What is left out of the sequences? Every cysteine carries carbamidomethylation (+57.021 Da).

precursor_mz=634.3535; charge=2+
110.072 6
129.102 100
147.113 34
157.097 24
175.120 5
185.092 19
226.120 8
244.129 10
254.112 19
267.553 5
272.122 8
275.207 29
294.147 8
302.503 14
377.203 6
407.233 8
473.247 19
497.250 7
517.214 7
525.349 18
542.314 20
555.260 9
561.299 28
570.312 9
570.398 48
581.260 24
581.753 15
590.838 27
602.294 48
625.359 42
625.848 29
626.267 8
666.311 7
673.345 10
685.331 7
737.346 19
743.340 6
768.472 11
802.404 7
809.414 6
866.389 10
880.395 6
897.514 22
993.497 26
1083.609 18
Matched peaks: y1 at 147.113, y2 at 275.207, y4 at 525.349, y6 at 768.472, y7 at 897.514, y9 at 1083.609, y9 2+ at 542.314, y10 2+ at 590.838, b2 at 185.092, b3 at 272.122, b9 at 993.497, b9 2+ at 497.250, b10 2+ at 561.299, y1-H2O at 129.102, b3-H2O at 254.112, a2 at 157.097, a3 at 244.129, parent-NH3 2+ at 625.848, imm. H at 110.072
Best hit: SPSVEKDHIKK - 0.99
Formula: C55H94N16O18 | Theoretical neutral mass: 1266.6932 Da | Precursor mass error: -0.6 ppm | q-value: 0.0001 | Neutral mass: 1266.692 Da | Order not shown by the fragments: K6-D7, H8-I9

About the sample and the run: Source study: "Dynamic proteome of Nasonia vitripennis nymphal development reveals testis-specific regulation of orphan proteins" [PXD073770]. The material is from Nasonia vitripennis. The peptides come from proteins digested with trypsin. The peptides were measured on Q Exactive HF.